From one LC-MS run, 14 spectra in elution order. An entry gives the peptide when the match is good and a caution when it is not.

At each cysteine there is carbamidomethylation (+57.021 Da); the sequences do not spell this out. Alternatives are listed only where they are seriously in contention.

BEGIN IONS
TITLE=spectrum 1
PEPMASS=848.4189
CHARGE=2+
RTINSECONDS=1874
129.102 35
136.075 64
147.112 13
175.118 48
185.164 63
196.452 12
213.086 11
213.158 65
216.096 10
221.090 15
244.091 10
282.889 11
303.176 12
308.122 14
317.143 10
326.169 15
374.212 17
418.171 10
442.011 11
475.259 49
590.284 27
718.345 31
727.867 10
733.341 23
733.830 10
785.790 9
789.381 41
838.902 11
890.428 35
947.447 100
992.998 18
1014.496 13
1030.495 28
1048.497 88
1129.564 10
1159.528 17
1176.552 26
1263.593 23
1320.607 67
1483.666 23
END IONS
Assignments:
imm. Y	136.075
y(1)	175.118
a(2)	185.164
b(2)	213.158
internal SQ	216.096
internal YG	221.090
internal QD	244.091
y(2)	303.176
internal YGS	308.122
internal SQT	317.143
y(3)	374.212
y(4)	475.259
y(5)	590.284
y(6)	718.345
y(14)-NH3^2	733.830
y(7)	789.381
y(8)	890.428
y(9)	947.447
y(10)	1048.497
y(11)-NH3	1159.528
y(11)	1176.552
y(12)	1263.593
y(13)	1320.607
y(14)	1483.666
Proposed sequence: VLYGSQTGTAQDTAQR (high, 99%)

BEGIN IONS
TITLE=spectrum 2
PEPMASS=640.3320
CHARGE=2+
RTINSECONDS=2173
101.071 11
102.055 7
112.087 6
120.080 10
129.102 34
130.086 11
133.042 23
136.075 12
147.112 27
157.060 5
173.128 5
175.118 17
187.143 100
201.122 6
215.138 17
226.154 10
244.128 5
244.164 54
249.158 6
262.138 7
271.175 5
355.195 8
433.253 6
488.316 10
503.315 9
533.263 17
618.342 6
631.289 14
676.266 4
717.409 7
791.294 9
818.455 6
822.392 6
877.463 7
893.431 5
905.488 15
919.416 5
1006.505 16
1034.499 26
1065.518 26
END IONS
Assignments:
y(1)-H2O	129.102
y(1)-NH3	130.086
imm. C(cam)	133.042
y(1)	147.112
internal TV-CO	173.128
a(2)	187.143
internal TV	201.122
b(2)	215.138
y(2)-H2O	244.128
y(2)	262.138
y(4)	503.315
y(9)^2	533.263
y(5)	618.342
y(6)	717.409
y(7)	818.455
y(8)	905.488
y(9)	1065.518
Proposed sequence: TICSTVDKLDK (high, 99%)

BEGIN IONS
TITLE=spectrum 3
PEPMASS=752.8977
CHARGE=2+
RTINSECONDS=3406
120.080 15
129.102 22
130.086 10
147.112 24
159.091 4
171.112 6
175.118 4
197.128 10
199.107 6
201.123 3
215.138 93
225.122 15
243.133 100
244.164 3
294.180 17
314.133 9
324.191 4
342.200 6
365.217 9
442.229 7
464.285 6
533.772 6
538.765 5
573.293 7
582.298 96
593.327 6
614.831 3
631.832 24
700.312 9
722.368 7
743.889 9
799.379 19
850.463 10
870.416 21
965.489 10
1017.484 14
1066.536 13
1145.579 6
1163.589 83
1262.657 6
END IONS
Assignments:
imm. F	120.080
y(1)-H2O	129.102
y(1)-NH3	130.086
y(1)	147.112
internal VA	171.112
internal VP	197.128
internal PT	199.107
a(2)	215.138
b(2)-H2O	225.122
b(2)	243.133
y(2)	294.180
internal PTD	314.133
b(3)-H2O	324.191
b(3)	342.200
y(3)	365.217
internal PTDK	442.229
y(4)	464.285
y(9)^2	533.772
y(10)-H2O^2	573.293
y(10)^2	582.298
y(5)	593.327
y(11)^2	631.832
internal PTDKEE	700.312
y(6)	722.368
precursor-H2O^2	743.889
y(7)	850.463
y(8)	965.489
y(9)	1066.536
y(10)-H2O	1145.579
y(10)	1163.589
y(11)	1262.657
Proposed sequence: EIVPTDKEEVAFK (high, 99%)

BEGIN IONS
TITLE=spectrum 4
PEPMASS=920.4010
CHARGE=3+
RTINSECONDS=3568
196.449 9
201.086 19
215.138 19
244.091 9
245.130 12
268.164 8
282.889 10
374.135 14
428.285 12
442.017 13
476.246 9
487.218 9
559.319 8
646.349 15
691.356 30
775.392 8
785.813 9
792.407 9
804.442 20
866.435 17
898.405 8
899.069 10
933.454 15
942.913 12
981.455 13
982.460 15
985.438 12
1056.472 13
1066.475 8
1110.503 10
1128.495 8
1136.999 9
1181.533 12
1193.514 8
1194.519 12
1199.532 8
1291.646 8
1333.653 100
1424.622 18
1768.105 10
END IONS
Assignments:
b(3)	374.135
b(4)	487.218
precursor-CH4SO^3	899.069
y(17)^2	942.913
y(10)	1128.495
y(21)^2	1136.999
y(11)-H2O	1181.533
y(11)	1199.532
Proposed sequence: M[+15.9949]PELAESTPEEDSKADASNSACLYK (low, 60%); else something else (low, 40%)

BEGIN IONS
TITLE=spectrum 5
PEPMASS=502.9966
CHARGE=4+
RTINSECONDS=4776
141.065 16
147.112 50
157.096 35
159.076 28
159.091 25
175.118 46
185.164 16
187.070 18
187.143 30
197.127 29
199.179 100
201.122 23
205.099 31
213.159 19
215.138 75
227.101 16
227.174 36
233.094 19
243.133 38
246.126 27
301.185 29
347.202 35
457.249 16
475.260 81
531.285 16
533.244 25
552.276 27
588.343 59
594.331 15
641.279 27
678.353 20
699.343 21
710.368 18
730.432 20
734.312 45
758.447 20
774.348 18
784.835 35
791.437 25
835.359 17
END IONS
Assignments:
y(1)	175.118
a(2)	199.179
b(2)	227.174
y(9)^2	533.244
y(11)^2	641.279
y(13)^2	734.312
y(6)	774.348
y(14)^2	784.835
y(15)^2	835.359
Proposed sequence: LIITTGESEGPHDEHAFR (fairly high, 90%)

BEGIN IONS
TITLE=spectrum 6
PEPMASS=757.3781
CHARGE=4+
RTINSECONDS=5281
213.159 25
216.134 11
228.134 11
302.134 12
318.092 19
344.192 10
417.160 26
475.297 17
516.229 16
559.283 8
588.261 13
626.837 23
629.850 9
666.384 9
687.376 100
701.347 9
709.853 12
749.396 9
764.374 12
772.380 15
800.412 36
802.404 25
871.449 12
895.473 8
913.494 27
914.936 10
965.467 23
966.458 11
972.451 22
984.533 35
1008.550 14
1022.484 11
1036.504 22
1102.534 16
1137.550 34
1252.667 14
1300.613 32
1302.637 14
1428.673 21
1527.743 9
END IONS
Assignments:
b(2)	213.159
internal SK	216.134
internal VQ	228.134
internal VDS	302.134
internal DSD	318.092
y(6)^2	344.192
internal VDSD	417.160
y(4)	475.297
y(6)	687.376
y(13)^2	764.374
b(7)	800.412
y(7)	802.404
b(8)	913.494
y(16)^2	914.936
y(8)	965.467
y(17)^2	972.451
b(9)	984.533
y(9)	1036.504
y(10)	1137.550
y(11)	1300.613
y(12)	1428.673
y(13)	1527.743
Proposed sequence: LVSKQEDLAVDSDVVQYTAYDPDTARK (high, 99%)

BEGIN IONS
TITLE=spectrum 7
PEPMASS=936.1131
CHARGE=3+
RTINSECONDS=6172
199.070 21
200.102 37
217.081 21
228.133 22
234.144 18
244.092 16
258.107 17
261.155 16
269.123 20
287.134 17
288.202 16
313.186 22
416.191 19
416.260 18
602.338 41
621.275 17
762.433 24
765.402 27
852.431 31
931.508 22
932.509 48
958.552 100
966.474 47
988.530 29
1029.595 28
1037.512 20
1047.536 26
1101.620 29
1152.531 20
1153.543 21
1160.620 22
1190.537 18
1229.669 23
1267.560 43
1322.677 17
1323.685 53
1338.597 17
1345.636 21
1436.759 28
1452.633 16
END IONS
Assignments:
b(2)-H2O	199.070
b(2)	217.081
y(2)	234.144
y(8)	762.433
y(10)	958.552
y(11)	1029.595
y(13)	1229.669
Proposed sequence: DTASASDQESTEQVQEAAPVSVASALSK (low, 60%); else something else (low, 40%)

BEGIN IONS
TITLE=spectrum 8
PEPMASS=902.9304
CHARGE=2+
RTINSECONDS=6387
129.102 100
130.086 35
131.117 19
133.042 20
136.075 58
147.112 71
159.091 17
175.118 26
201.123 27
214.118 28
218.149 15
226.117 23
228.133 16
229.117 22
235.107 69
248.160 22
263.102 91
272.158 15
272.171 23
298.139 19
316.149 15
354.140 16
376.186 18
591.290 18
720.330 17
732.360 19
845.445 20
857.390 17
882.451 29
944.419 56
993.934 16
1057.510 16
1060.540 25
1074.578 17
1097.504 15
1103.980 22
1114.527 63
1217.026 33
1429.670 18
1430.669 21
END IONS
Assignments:
y(1)-H2O	129.102
y(1)-NH3	130.086
y(1)	147.112
y(2)-NH3	201.123
y(2)	218.149
internal ID	229.117
a(2)	235.107
b(2)	263.102
internal IDS-H2O	298.139
internal IDS	316.149
internal SHE	354.140
b(3)	376.186
y(5)	591.290
y(6)	720.330
y(7)	857.390
y(8)	944.419
y(9)	1057.510
y(10)-NH3	1097.504
y(10)	1114.527
y(13)	1429.670
y(13) M+1	1430.669
Proposed sequence: DFIDSLGLSHEQNMAK (high, 99%)

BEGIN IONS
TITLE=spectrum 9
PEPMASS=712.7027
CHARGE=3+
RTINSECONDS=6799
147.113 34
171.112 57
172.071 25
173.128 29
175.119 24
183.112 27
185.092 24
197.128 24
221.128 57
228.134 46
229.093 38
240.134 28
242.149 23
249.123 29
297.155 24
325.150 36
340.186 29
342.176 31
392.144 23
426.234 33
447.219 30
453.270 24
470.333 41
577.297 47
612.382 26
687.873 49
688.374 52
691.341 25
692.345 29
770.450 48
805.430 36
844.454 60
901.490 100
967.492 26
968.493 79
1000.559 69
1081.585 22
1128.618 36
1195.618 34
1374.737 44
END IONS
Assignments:
y(1)	147.113
b(2)	171.112
y(5)	577.297
y(13)^2	687.873
y(13)^2 M+1	688.374
y(8)	844.454
y(13)	1374.737
Proposed sequence: AVTFEDVPAAYKPGIPFEGK (fairly high, 90%)

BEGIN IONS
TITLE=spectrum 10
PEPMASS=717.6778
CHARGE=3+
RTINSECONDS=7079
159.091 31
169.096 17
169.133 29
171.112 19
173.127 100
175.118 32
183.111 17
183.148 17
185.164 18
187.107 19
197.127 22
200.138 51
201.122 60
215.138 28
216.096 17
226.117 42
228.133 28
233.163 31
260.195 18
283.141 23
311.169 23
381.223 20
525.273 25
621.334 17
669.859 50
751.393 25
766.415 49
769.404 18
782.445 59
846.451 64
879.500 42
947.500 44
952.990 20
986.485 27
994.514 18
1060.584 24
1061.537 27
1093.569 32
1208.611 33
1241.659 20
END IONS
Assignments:
a(2)	173.127
b(2)-H2O	183.111
b(2)	201.122
y(4)-NH3^2	226.117
y(6)-NH3^2	311.169
y(3)	381.223
y(5)	525.273
y(6)-NH3	621.334
y(8)	766.415
y(9)	879.500
Proposed sequence: SIYFGDSCQDVLGALGSPHK (fairly high, 90%)

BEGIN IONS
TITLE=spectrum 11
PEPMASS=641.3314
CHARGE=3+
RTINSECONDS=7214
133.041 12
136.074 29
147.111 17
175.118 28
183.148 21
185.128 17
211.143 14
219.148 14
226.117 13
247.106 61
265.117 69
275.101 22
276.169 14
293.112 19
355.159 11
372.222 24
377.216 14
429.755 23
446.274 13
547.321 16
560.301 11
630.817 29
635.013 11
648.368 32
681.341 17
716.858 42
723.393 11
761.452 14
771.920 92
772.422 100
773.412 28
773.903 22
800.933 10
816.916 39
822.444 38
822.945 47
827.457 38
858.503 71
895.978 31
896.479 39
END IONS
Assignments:
y(1)	175.118
y(10)^2	630.817
y(11)^2	681.341
y(12)^2	716.858
y(14)^2	816.916
Proposed sequence: AAFSLATPEQIDEAFRR (fairly high, 90%)

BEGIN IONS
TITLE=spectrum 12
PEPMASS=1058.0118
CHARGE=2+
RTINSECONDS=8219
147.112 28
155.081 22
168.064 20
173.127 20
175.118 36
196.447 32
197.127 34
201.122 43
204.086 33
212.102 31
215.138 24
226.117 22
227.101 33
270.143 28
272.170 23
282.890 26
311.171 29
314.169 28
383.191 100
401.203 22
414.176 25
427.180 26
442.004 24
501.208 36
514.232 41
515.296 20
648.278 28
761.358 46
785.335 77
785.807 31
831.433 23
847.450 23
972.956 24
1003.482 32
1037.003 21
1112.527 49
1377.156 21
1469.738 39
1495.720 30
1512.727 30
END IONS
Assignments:
y(1)	147.112
b(3)	414.176
b(4)	501.208
b(5)	648.278
b(6)	761.358
b(8)	1003.482
y(9)	1112.527
Proposed sequence: [+42.0106]-AYHSFLLEPISCHAWNK (fairly high, 90%)

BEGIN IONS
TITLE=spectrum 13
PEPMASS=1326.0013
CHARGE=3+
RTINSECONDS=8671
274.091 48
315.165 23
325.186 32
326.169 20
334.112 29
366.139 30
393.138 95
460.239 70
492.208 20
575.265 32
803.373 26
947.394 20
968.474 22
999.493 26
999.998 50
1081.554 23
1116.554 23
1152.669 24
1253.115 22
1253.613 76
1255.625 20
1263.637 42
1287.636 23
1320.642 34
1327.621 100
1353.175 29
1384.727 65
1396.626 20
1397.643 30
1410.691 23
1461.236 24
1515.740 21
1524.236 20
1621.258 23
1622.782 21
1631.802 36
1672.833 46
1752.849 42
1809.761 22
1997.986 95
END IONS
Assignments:
b(3)	315.165
y(22)^2	1253.115
y(27)-NH3^2	1515.740
y(27)^2	1524.236
b(31)^2	1672.833
Proposed sequence: SQVSAGSVNVEVDAKPQDNLSVIMDEIRAQYEGIADK (low, 60%); else something else (low, 40%)

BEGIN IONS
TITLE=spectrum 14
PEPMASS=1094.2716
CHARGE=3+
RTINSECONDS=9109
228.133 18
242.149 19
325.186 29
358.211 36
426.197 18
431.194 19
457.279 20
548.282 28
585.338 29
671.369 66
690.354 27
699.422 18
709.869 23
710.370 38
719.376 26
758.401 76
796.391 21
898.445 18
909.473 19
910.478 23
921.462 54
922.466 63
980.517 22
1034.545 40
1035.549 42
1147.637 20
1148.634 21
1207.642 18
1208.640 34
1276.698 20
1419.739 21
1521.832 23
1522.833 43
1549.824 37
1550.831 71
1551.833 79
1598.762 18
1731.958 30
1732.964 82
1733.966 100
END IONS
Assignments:
internal PIN	325.186
internal PLF	358.211
internal PVDN	426.197
internal PLFV	457.279
internal PLFVQ	585.338
y(6)	671.369
b(13)-H2O^2	709.869
b(13)-H2O^2 M+1	710.370
y(7)	758.401
b(7)	796.391
b(8)	909.473
y(8)	921.462
y(8) M+1	922.466
b(9)	980.517
y(9)	1034.545
y(9) M+1	1035.549
y(10)	1147.637
y(10) M+1	1148.634
b(11)	1207.642
y(13)	1521.832
b(14)	1549.824
y(15)	1731.958
Proposed sequence: DPINRAEIANLQTIPLFVQLLYSPVDNVK (fairly high, 90%)

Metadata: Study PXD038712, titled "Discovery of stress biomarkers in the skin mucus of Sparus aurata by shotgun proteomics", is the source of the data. Origin (species): Sparus aurata. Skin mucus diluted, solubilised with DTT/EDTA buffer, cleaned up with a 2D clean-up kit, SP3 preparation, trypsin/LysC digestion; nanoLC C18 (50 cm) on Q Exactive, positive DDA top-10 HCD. Experimental condition: material: skin mucus; treatment: hypoxia. The proteins had been digested by trypsin. Instrument of acquisition: Q Exactive.